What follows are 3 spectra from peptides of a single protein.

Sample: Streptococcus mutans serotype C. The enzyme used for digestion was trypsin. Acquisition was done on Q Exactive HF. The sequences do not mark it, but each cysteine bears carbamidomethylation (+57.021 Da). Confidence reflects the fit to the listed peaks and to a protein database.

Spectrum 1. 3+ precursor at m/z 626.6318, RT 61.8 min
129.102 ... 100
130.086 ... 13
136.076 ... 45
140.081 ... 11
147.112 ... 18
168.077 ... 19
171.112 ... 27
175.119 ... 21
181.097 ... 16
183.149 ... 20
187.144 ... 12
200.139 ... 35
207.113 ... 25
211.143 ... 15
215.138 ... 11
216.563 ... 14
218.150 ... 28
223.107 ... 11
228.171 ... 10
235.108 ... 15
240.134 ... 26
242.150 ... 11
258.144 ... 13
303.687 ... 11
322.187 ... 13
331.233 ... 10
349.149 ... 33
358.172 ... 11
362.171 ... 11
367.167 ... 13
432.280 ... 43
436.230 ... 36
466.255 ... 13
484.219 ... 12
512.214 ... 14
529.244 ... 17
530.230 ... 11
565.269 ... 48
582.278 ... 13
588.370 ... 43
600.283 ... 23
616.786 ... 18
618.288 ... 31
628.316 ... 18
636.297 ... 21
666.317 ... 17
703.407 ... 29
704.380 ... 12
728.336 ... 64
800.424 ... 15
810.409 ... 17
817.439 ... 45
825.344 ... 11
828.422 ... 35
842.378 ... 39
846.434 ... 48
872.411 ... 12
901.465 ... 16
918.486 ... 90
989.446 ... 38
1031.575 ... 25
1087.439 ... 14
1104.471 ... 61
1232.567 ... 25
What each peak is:
728.336: y5
1104.471: y8
565.269: y4
136.076: Imm-Y
842.378: y6
989.446: y7
436.230: y3
1232.567: y9
175.119: y1
168.077: b2-H2O
616.786: y9(2+)
666.317: y10(2+)
529.244: b5-H2O
1087.439: y8-NH3
322.187: y2
872.411: b8-NH3
362.171: internal PTY
825.344: y6-NH3
530.230: b5-NH3
Proposed peptide: QGPTYVKDFNYENFR
Conf.: 0.99
Next best: none in contention

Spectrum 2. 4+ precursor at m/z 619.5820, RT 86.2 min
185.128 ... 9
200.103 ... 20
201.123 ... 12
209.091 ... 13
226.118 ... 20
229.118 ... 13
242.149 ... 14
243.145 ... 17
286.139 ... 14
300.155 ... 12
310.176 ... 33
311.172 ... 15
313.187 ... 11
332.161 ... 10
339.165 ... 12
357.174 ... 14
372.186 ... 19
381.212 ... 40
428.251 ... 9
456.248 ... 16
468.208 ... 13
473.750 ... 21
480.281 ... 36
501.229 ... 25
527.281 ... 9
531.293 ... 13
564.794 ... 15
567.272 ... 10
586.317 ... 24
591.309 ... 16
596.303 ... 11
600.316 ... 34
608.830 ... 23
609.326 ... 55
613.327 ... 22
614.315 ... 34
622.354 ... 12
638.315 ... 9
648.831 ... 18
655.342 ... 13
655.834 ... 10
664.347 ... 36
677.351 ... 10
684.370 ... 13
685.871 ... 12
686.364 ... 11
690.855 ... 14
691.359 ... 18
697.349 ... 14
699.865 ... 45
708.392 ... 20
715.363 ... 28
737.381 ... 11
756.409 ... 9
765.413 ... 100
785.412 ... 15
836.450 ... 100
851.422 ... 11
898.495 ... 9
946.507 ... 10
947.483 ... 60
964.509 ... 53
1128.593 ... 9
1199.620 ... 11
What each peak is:
836.450: y8
765.413: y7
947.483: y9-NH3
609.326: y5
964.509: y9
699.865: b13(2+)
381.212: y3
480.281: y4
664.347: b12(2+)
600.316: b11(2+)
614.315: b5
310.176: y2
715.363: b6
501.229: b4
586.317: a5
473.750: y9-H2O(2+)
200.103: internal AQ
226.118: b2-NH3
708.392: y6
372.186: b3
691.359: y6-NH3
243.145: b2
591.309: y5-H2O
564.794: b10(2+)
357.174: internal AGVE
690.855: b13-H2O(2+)
242.149: internal LQ
697.349: b6-H2O
286.139: internal GVE
229.118: internal DL
655.342: b12-H2O(2+)
201.123: internal DL-CO
300.155: internal DLA
596.303: b5-H2O
313.187: internal LAQ
1199.620: b11
655.834: b12-NH3(2+)
946.507: y9-H2O
756.409: b14(2+)
1128.593: b10
185.128: internal LA
428.251: internal KDLA
Proposed peptide: NKEELTGKDLAQALQAGVEVAYK
Conf.: 0.99
Next best: none in contention

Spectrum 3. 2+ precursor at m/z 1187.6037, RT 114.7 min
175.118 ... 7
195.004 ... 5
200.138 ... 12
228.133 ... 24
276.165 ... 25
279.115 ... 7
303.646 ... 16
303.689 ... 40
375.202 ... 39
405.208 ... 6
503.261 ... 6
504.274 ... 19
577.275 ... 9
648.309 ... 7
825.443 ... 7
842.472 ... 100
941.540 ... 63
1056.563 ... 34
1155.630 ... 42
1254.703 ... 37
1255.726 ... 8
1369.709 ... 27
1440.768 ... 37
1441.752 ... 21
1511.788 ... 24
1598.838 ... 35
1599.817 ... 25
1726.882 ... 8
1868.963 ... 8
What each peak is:
842.472: y8
941.540: y9
1155.630: y11
375.202: b3
1254.703: y12
1440.768: y14
1598.838: y16
1056.563: y10
1369.709: y13
276.165: y2
1511.788: y15
228.133: b2
504.274: y4
200.138: a2
577.275: b5
1868.963: y19
1726.882: y17
175.118: y1
279.115: internal FM
648.309: b6
825.443: y8-NH3
405.208: y3
Proposed peptide: NIFMAAQSAADVVDVPAAVVETR
Conf.: 0.99
Next best: none in contention

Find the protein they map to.
DAK2 domain-containing protein (IGS65_006665, A0AAX1K0X4).

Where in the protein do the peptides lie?
NKEELTGKDLAQALQAGVEVAYK (99-121), QGPTYVKDFNYENFR (253-267), NIFMAAQSAADVVDVPAAVVETR (397-419).

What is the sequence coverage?
61 of the 555 residues, or 11%.